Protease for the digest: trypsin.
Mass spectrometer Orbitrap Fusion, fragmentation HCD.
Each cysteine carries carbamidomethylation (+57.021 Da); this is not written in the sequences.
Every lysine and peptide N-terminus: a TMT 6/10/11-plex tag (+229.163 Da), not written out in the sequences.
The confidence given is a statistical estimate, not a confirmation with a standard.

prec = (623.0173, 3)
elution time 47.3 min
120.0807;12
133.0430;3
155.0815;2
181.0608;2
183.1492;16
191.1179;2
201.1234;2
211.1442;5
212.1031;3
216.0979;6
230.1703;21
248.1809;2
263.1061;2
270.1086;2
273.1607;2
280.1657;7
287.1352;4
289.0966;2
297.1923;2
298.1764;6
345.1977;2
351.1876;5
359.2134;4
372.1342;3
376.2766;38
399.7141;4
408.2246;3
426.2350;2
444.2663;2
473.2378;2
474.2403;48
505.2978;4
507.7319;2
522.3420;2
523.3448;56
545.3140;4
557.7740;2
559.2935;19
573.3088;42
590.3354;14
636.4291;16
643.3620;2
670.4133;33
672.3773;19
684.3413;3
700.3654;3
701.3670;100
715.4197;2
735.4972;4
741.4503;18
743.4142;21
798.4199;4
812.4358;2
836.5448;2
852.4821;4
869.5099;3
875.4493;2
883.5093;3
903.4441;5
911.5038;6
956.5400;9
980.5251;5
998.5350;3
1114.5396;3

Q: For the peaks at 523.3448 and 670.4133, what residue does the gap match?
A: Spacing 147.0685 -> phenylalanine (F), residue mass 147.0684.

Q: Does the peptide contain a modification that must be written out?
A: No modifications to list.

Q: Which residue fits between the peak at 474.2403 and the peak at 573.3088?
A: Peak-to-peak difference 99.0685; matches valine (V), residue mass 99.0684.

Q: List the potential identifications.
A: EDVQPLSQAFFK
Conf.: secure, 99%

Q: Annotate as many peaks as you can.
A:
m/z 120.08: Imm-F
m/z 183.15: internal PL-CO
m/z 201.12: internal LS
m/z 211.14: internal PL
m/z 216.10: internal SQ
m/z 230.17: cleaved tag
m/z 280.17: internal PLS-H2O
m/z 287.14: internal SQA
m/z 298.18: internal PLS
m/z 359.21: b1
m/z 376.28: y1
m/z 426.24: internal QPLS
m/z 474.24: b2
m/z 523.34: y2
m/z 545.31: a3
m/z 573.31: b3
m/z 670.41: y3
m/z 684.34: b4-NH3
m/z 701.37: b4
m/z 741.45: y4
m/z 798.42: b5
m/z 852.48: y5-NH3
m/z 869.51: y5
m/z 883.51: a6
m/z 911.50: b6
m/z 956.54: y6
m/z 980.53: b7-H2O
m/z 998.54: b7

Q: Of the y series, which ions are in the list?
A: y1, y2, y3, y4, y5 and y6.

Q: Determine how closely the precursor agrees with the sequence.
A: Referenced to the computed m/z of 623.0170, the error is +0.4 ppm.

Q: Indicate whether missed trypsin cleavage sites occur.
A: No site was missed.